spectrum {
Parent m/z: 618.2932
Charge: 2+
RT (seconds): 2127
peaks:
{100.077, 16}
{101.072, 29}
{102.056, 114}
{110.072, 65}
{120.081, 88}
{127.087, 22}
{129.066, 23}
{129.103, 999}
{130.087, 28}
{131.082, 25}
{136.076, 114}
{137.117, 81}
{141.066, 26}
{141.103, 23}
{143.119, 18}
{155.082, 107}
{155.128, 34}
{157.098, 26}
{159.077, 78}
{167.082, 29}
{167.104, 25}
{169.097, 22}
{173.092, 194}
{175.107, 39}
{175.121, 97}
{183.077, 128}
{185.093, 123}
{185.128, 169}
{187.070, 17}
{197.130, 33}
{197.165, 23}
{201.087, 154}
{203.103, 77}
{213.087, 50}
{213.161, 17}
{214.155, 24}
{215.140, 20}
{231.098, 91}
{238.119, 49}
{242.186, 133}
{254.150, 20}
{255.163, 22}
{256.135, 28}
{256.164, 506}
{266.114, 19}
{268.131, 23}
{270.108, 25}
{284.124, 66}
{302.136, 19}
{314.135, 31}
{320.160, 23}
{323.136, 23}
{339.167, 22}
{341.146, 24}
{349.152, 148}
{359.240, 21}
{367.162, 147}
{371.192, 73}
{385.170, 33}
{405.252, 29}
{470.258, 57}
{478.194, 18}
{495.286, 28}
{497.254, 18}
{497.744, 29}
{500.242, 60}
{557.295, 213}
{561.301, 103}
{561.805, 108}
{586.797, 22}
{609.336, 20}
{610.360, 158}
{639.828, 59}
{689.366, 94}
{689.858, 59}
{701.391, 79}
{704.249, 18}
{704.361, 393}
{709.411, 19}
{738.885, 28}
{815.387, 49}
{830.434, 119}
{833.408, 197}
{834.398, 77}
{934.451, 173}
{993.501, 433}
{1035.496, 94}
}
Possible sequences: {"EATTEFSVDAR[Label:13C(6)15N(4)]": 0.99}
Mods: a heavy SILAC label on R11 | Calculated mass: 1234.5705 Da | Backbone bonds with an ion: 9 of 10 | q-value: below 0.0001 | Measured neutral mass: 1234.572 Da | Residues whose order the peaks leave open: E1-A2
Fragment ions:
a_1 102.056
immonium F 120.081
a_2 173.092
b_2-H2O 183.077
y_1 185.128
b_2 201.087
y_2 256.164
b_3-H2O 284.124
b_3 302.136
y_3 371.192
b_4-H2O 385.170
y_4 470.258
y_5 557.295
y_6 704.361
y_7-H2O 815.387
y_7 833.408
y_8 934.451
y_9 1035.496

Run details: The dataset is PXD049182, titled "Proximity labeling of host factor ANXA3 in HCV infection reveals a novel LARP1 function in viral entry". The sample: organism: Homo sapiens; hepatitis C virus; strain: Huh7.5; material: cell lysate streptavidin pull-down; extract: biotinylated proteins, streptavidin enrichment, in-gel trypsin digest. The peptides result from digestion with trypsin. Fragmentation by HCD; spectra measured on Q Exactive.